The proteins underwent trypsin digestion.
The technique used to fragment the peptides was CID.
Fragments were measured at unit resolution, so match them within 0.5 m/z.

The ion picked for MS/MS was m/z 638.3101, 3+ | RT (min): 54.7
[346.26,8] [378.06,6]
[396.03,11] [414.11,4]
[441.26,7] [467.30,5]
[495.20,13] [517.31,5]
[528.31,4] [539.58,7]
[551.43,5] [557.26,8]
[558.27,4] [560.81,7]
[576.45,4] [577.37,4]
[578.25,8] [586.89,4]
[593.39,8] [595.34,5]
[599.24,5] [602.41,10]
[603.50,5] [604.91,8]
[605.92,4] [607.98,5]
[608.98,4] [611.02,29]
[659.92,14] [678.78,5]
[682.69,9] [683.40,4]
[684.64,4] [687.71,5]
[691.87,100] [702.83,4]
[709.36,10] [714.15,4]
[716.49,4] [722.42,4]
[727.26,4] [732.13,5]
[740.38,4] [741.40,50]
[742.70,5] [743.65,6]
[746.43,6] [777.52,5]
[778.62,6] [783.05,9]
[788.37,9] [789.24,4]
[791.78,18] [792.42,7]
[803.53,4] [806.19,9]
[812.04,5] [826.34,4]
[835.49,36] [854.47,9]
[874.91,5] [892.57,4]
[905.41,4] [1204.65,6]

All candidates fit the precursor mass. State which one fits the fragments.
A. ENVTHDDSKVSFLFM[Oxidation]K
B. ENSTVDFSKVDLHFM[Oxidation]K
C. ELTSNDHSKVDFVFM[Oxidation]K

B, which is ENSTVDFSKVDLHFM[Oxidation]K. b and y ions matched: 6 for A, 12 for B and 7 for C.

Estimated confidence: near certain
Assignments:
- y(3), 441.26
- y(4), 578.25
- y(6), 806.19
- y(7), 905.41
- y(8)(2+), 517.31
- y(9)(2+), 560.81
- y(11)(2+), 691.87
- y(12)(2+), 741.40
- y(13)(2+), 791.78
- y(14)(2+), 835.49
- y(15)(2+), 892.57
- y(6)-18, 788.37
- y(13)-18(2+), 783.05
- b(4)-18, 414.11
- y(6)-18 M+1, 789.24